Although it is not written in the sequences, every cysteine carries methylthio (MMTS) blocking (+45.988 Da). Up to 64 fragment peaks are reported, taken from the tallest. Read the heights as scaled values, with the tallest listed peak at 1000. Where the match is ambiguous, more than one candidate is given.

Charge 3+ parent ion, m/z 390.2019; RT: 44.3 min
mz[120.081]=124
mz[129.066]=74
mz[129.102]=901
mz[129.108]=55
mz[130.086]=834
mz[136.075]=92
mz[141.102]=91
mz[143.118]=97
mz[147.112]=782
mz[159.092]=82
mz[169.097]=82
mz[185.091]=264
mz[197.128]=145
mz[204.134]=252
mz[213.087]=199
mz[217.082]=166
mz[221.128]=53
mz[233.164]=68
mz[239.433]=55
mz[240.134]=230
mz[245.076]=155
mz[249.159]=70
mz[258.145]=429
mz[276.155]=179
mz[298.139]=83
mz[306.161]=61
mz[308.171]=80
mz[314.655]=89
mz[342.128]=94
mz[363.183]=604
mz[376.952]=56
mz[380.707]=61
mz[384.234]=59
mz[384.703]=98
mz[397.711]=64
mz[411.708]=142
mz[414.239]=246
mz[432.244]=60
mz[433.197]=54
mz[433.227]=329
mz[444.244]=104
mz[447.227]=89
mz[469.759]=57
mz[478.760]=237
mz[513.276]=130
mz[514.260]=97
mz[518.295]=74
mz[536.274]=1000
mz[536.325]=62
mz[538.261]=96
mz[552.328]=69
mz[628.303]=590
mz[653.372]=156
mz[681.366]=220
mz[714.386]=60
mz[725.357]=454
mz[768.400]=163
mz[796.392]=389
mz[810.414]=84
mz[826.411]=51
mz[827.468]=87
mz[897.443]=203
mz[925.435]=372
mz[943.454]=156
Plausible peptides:
- PDELRNPAEK - very strong, 99%
Modified residues: none | Chemical formula: C49H81N15O18 | Explained intensity: 61% | Bonds covered: 9 of 9 | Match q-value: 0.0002 | Protein: Pyruvate dehydrogenase E1 component subunit alpha (AXG93_1052s1020, A0A176VU04) | Taxon: Marchantia polymorpha | Precursor neutral mass: 1167.584 Da | Termini: one end was not made by the enzyme | Order taken from the database: none
Fragment annotation:
147.112 → y1
276.155 → y2
444.244 → y4
714.386 → y6
827.468 → y7
414.239 → y7^2
478.760 → y8^2
536.274 → y9^2
213.087 → b2
342.128 → b3
306.161 → b5^2
725.357 → b6
363.183 → b6^2
411.708 → b7^2
447.227 → b8^2
129.102 → y1-18
130.086 → y1-17
258.145 → y2-18
469.759 → y8-18^2
185.091 → a2
141.102 → int(PA-28)
169.097 → int(PA)
217.082 → int(DE-28)
245.076 → int(DE)
298.139 → int(PAE)
384.234 → int(LRN)
513.276 → int(ELRN)
514.260 → int(DELR)

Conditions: The sample material stems from Marchantia polymorpha. The peptides come from proteins digested with trypsin. How were the spectra acquired? On Orbitrap Exploris 480, using HCD.